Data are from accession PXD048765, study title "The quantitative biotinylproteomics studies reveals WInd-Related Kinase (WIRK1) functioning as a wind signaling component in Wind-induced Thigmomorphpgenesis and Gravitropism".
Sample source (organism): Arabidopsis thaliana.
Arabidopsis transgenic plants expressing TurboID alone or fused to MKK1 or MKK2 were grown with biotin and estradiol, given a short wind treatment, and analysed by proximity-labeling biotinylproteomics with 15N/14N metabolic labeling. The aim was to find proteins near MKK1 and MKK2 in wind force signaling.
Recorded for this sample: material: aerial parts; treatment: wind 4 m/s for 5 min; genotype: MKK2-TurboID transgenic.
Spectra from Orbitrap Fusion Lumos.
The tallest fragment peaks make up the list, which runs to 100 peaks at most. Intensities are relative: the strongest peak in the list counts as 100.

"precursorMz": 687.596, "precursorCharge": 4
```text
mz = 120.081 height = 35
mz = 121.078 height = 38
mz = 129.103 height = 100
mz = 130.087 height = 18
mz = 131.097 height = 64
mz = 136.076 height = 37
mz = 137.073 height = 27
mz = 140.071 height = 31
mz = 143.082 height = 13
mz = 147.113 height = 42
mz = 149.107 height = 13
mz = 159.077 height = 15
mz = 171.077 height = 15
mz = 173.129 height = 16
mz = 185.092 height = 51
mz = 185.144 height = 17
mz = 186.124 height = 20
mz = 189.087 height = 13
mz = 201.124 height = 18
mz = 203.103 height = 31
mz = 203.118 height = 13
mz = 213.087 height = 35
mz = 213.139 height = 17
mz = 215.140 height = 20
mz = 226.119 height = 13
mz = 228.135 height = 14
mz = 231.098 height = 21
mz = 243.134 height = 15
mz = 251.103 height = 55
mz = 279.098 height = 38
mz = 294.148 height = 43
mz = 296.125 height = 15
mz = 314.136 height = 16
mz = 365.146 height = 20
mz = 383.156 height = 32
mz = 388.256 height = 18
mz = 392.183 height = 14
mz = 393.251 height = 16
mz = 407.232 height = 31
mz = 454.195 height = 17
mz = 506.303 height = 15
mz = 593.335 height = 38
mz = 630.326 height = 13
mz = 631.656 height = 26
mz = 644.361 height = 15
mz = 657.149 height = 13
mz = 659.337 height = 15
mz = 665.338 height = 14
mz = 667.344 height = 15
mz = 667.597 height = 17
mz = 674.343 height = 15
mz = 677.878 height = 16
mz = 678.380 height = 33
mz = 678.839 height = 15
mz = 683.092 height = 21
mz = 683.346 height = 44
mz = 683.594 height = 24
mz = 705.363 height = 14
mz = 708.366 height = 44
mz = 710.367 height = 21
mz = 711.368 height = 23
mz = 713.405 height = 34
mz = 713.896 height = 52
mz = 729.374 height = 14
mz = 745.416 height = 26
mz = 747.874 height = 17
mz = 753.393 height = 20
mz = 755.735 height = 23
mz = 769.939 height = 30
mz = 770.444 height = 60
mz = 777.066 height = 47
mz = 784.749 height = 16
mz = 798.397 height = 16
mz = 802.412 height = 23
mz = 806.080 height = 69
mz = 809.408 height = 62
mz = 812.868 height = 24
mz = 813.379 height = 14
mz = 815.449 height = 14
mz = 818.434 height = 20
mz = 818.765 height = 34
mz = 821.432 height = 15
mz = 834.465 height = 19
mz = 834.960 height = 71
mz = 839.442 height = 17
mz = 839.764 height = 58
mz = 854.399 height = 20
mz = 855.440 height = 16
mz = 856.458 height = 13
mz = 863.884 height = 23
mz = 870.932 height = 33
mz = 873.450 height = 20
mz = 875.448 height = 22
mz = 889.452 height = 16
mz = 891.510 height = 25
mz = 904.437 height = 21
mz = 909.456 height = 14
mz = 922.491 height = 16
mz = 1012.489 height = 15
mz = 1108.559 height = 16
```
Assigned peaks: F immonium = 120.081, y1-H2O = 129.103, y1-NH3 = 130.087, Y immonium = 136.076, y1 = 147.113, a2 = 203.103, b2-H2O = 213.087, b2 = 231.098, y2 = 294.148, b3-H2O = 314.136, y3 = 407.232, y4 = 506.303, y5 = 593.335, y6-CH4SO = 644.361, precursor-H2O⁴⁺ = 683.092, precursor-NH3⁴⁺ = 683.346, precursor-NH3⁴⁺ M+1 = 683.594, y6 = 708.366, y18³⁺ = 710.367, y7-CH4SO = 745.416, y19³⁺ = 753.393, y20³⁺ = 777.066, y14²⁺ = 802.412, y21³⁺ = 806.080, y7 = 809.408, y22³⁺ = 839.764, y15²⁺ = 870.932, y23³⁺ = 873.450, b16-H2O²⁺ = 904.437, y8 = 922.491, y10 = 1108.559
Candidate: ETTSAEFLKHFGKYGEITDSVIM[Oxidation]K
How sure: 99%
Not ruled out: none in contention
Mods: oxidation on M23 | Molecular formula: C123H191N29O40S | Share of listed intensity explained: 40% | Backbone bonds with an ion: 17 of 23 | Observed mass: 2746.355 Da | Order taken from the database: F7-K9, F11-Y14, G15-E16